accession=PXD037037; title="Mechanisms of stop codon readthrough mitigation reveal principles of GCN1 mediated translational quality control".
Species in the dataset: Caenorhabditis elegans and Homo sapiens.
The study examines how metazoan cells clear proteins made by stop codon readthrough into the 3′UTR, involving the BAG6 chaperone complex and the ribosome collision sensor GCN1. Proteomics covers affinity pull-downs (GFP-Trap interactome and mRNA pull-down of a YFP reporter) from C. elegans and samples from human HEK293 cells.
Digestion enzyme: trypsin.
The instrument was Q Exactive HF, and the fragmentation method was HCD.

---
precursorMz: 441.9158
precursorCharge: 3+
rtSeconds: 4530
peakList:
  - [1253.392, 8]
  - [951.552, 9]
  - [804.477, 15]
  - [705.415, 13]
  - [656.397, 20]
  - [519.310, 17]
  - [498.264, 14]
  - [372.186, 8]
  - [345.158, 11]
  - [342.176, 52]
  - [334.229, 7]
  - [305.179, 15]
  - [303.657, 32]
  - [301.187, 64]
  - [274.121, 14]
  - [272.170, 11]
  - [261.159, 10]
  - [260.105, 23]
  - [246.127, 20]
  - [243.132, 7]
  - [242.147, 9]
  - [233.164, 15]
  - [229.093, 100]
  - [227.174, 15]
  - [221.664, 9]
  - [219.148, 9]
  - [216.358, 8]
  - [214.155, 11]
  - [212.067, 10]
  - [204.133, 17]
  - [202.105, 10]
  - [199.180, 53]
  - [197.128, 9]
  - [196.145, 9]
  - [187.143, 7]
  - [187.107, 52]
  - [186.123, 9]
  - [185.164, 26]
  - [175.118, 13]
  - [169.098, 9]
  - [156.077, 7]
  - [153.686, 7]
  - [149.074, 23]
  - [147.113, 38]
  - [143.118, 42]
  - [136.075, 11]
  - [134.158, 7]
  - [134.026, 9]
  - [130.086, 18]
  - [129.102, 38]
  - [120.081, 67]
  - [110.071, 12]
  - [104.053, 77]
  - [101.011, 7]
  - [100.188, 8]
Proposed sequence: MQIFVK[+58.0055]TLTGK (75%); or anything else (25%)
Observed mass: 1322.726 Da
What each peak is:
m/z 104.05: imm. M
m/z 120.08: imm. F
m/z 129.10: y1-H2O
m/z 130.09: y1-NH3
m/z 147.11: y1
m/z 186.12: y2-H2O
m/z 187.11: y2-NH3
m/z 204.13: y2
m/z 260.11: b2
m/z 305.18: y3
m/z 519.31: y5
m/z 705.42: y6
m/z 804.48: y7
m/z 951.55: y8